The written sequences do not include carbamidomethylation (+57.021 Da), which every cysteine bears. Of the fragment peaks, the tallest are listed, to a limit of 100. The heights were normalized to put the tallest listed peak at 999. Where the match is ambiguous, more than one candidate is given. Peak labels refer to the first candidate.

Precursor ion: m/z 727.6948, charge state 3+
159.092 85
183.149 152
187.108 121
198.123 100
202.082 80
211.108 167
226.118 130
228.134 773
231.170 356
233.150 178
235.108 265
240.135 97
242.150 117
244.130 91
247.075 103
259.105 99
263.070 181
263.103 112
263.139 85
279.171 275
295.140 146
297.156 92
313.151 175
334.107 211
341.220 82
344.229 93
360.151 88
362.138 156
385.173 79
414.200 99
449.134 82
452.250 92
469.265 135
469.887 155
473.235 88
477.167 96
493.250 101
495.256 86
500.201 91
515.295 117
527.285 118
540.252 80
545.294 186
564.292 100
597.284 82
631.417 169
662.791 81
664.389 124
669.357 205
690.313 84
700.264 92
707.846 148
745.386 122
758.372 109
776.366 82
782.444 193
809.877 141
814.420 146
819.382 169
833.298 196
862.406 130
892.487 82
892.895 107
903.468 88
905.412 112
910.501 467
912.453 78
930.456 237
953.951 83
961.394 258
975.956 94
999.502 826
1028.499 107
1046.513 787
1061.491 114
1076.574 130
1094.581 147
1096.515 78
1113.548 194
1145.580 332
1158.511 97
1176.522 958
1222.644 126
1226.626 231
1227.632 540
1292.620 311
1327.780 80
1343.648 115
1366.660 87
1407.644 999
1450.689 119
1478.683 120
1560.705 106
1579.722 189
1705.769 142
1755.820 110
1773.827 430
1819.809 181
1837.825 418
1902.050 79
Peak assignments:
mz,ion
231.170,y2
515.295,b4
745.386,b6
1046.513,b9
1145.580,b10
1292.620,b11
1407.644,b12
1478.683,b13
1579.722,b14
1837.825,b17
975.956,b18^2
1028.499,b9-18
564.292,b10-18^2
1343.648,b12-64
809.877,b15-18^2
1705.769,b16-18
1773.827,b17-64
1819.809,b17-18
1450.689,a13
259.105,GSN internal
334.107,M[Oxidation]DA internal
360.151,TGSN internal
362.138,DVM[Oxidation] internal
477.167,DVM[Oxidation]D internal
Peptide call: ETRKTESVDVM[Oxidation]DATGSNIVL - 0.99
Modified residues: oxidation on M11
Bond coverage: 10 of 19
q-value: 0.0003
Source protein: NADH-ubiquinone oxidoreductase 75 kDa subunit, mitochondrial (nuo-5, Q9N4Y8)
Residues: 247-266
Species: Caenorhabditis elegans
Order not shown by the fragments: E1-K4, T5-E6, S7-D9, G15-N17, V19-L20

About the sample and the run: The sample material stems from Caenorhabditis elegans. Sample details: strain: syp-4::ha(ie29); gfp::cosa-1(meIs8); genotype: HA-tagged SYP-4, GFP-tagged COSA-1; material: meiotic nuclei from germline; time: young adult (48 hours after L1); medium: peptone-enriched nematode growth medium with E. coli OP50; treatment: bait: anti-HA antibody (SYP-4::HA); extract: anti-HA immunoprecipitation, in-gel digestion. Protein digestion was performed with chymotrypsin.